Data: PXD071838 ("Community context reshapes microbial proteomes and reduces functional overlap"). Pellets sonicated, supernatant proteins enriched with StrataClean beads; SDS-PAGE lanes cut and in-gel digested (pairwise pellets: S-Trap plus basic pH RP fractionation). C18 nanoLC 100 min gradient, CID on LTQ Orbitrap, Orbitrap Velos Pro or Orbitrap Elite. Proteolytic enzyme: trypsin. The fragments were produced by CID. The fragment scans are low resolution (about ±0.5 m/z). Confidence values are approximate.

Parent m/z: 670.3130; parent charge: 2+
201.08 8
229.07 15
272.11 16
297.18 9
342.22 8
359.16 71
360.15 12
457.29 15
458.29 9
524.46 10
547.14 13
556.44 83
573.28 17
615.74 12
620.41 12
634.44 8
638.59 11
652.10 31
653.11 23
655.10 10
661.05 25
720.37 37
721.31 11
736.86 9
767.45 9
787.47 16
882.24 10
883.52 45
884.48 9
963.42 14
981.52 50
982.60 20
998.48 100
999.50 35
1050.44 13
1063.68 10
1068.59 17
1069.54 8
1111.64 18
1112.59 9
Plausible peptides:
1. N[Deamidated]LIDYM[Oxidation]DVSPR, confident, 99%
Modifications: deamidation on N1 and oxidation on M6
Elemental formula: C57H90N14O21S
Bonds covered: 8 of 10
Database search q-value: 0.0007
Protein match: DNA-directed RNA polymerase subunit beta (rpoB, A0A1M5ZRY5)
Protein's organism: Butyrivibrio fibrisolvens
Observed mass: 1338.611 Da
Fragment ions:
201.08 → a2
229.07 → b2
272.11 → y2
342.22 → b3
359.16 → y3
360.15 → y3 isotope
457.29 → b4
556.44 → y9 2+
573.28 → y5
620.41 → b5
720.37 → y6
721.31 → y6 isotope
767.45 → b6
882.24 → b7
883.52 → y7
884.48 → y7 isotope
963.42 → b8-H2O
981.52 → b8
982.60 → b8 isotope
998.48 → y8
999.50 → y8 isotope
1050.44 → b9-H2O
1068.59 → b9
1069.54 → b9 isotope
1111.64 → y9
1112.59 → y9 isotope